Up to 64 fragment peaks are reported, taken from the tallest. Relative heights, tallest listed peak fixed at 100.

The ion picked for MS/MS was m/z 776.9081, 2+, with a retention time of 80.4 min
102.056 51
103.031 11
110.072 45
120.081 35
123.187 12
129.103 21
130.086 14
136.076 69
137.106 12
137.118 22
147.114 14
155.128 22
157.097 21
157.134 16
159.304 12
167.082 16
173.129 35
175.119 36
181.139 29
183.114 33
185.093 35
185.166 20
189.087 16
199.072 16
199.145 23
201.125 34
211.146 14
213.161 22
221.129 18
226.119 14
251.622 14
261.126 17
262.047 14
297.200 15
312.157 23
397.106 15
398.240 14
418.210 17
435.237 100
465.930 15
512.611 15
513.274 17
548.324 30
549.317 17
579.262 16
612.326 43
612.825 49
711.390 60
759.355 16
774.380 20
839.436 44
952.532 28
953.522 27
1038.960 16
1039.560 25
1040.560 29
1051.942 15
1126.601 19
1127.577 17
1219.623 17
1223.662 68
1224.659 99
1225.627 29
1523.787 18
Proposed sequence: LSEPSSLQYLPYR
Probability correct: 0.99
Chemical formula: C71H109N17O22; Monoisotopic mass: 1551.7933 Da; Share of listed intensity explained: 53%; Protein: 3-hydroxy-3-methylglutaryl-coenzyme A reductase (HMGCR, P04035); Position in protein: 503-515; Order not shown by the fragments: L1-S2, P11-Y12
Ion assignments:
102.056 51 imm E
103.031 11 ?
110.072 45 ?
120.081 35 ?
123.187 12 ?
129.103 21 ?
130.086 14 ?
136.076 69 imm Y
137.106 12 ?
137.118 22 ?
147.114 14 ?
155.128 22 ?
157.097 21 ?
157.134 16 ?
159.304 12 ?
167.082 16 ?
173.129 35 a2
175.119 36 y1
181.139 29 ?
183.114 33 b2-H2O
185.093 35 ?
185.166 20 ?
189.087 16 ?
199.072 16 ?
199.145 23 ?
201.125 34 b2
211.146 14 ?
213.161 22 ?
221.129 18 ?
226.119 14 ?
251.622 14 ?
261.126 17 ?
262.047 14 ?
297.200 15 ?
312.157 23 b3-H2O
397.106 15 ?
398.240 14 ?
418.210 17 y3-NH3
435.237 100 y3
465.930 15 ?
512.611 15 ?
513.274 17 PSSLQ internal
548.324 30 y4
549.317 17 ?
579.262 16 ?
612.326 43 y10++
612.825 49 y10++ isotope
711.390 60 y5
759.355 16 ?
774.380 20 ?
839.436 44 y6
952.532 28 y7
953.522 27 ?
1038.960 16 ?
1039.560 25 y8
1040.560 29 y8 isotope
1051.942 15 ?
1126.601 19 y9
1127.577 17 ?
1219.623 17 ?
1223.662 68 y10
1224.659 99 y10 isotope
1225.627 29 ?
1523.787 18 ?

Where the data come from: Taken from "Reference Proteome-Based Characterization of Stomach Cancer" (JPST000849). Source organism: Homo sapiens. Experimental condition: strain: SNU-16; material: cells; health: stomach cancer; fraction: fraction 6. The proteins had been digested by trypsin. These are HCD spectra acquired on Q Exactive.